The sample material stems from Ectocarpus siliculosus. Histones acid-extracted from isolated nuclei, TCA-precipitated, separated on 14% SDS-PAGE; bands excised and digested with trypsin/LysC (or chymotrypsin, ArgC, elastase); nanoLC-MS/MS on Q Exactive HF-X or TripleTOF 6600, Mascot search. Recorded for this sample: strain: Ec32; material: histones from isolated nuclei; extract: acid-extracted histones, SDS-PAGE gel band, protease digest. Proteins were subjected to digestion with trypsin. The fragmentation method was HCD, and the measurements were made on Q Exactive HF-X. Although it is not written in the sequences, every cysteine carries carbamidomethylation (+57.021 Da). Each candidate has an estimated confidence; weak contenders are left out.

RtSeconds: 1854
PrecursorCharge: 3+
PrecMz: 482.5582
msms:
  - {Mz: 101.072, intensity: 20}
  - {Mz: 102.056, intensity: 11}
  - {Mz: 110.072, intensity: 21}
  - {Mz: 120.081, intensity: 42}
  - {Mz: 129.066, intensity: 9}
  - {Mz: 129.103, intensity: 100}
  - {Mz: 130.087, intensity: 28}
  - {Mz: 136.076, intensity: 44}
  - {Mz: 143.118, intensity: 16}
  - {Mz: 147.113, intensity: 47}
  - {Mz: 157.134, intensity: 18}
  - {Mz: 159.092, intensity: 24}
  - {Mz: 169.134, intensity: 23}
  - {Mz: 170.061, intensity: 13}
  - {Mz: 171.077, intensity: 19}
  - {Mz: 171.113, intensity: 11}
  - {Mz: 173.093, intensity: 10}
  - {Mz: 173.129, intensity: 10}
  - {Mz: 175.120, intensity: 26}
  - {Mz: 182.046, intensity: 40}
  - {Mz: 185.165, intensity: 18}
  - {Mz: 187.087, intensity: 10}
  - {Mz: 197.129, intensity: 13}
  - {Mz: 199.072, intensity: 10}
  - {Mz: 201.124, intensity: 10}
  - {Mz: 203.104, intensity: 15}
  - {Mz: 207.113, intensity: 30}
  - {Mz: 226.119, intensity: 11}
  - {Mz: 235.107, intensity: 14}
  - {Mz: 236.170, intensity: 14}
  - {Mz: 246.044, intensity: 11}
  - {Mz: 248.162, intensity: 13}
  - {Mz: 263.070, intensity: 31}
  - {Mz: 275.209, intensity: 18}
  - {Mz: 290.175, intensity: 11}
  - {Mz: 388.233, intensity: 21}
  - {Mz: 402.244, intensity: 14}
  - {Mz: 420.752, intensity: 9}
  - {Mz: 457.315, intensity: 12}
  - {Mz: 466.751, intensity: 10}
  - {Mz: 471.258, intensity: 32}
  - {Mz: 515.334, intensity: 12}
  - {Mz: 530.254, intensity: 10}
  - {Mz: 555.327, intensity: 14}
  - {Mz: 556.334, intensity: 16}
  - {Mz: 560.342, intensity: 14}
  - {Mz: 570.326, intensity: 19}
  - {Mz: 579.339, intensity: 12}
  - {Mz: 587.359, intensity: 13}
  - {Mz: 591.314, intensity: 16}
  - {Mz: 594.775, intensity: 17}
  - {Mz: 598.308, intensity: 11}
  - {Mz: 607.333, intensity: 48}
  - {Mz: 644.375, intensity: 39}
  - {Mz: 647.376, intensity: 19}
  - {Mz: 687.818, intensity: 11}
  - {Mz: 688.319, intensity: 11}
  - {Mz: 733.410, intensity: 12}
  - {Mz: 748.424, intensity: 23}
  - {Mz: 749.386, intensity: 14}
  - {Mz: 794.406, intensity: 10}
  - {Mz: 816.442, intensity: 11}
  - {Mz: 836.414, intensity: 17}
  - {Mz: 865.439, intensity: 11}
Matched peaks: y1+ +K (147.113), y2+ +K (275.209), y5+ +SND (591.314), y7+ +GT (749.386), y8+ +S (836.414), b2+ +DM[Oxidation] (263.070), y1-H2O+ (129.103), y1-NH3+ (130.087), b2-CH4SO+ (199.072), immonium F (120.081)
Top hit: DM[Oxidation]LSFSGTSNDKK
Certainty: 0.99
Chemical formula: C59H96N16O24S | Share of listed intensity explained: 26% | Bonds covered: 6 of 12 | Source protein: CS domain-containing protein (Esi_0301_0005, D8LKN6) | Protein positions: 36-48 | Precursor neutral mass: 1444.653 Da